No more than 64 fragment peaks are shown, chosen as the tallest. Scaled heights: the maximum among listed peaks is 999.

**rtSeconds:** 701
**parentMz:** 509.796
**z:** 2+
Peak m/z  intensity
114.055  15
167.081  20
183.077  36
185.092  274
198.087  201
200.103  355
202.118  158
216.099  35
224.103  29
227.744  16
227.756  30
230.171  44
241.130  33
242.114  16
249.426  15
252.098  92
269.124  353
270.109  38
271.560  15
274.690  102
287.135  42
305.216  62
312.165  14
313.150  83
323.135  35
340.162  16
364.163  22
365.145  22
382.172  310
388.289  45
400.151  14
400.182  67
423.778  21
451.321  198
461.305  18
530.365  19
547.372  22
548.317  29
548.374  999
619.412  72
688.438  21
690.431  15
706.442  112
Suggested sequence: [Acetyl]-AAQSAPK[TMTpro] 0.99
Elemental formula: C38[13C]7H76N10[15N]2O14; Theoretical neutral mass: 1017.5779 Da; Bond coverage: 6 of 6; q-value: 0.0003; Residues whose order the peaks leave open: none
Peak annotations: 114.055 is b1 | 167.081 is b2-H2O | 185.092 is b2 | 198.087 is internal-QS-H2O | 200.103 is internal-AQ | 216.099 is internal-QS | 269.124 is internal-AQS-H2O | 287.135 is internal-AQS | 305.216 is whole tag | 313.150 is b3 | 382.172 is b4-H2O | 400.182 is b4 | 451.321 is y1 | 530.365 is y2-H2O | 548.374 is y2 | 619.412 is y3 | 688.438 is y4-H2O | 706.442 is y4

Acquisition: The sample originates from Homo sapiens. The protein sample was treated with trypsin for digestion. Fragmented by HCD.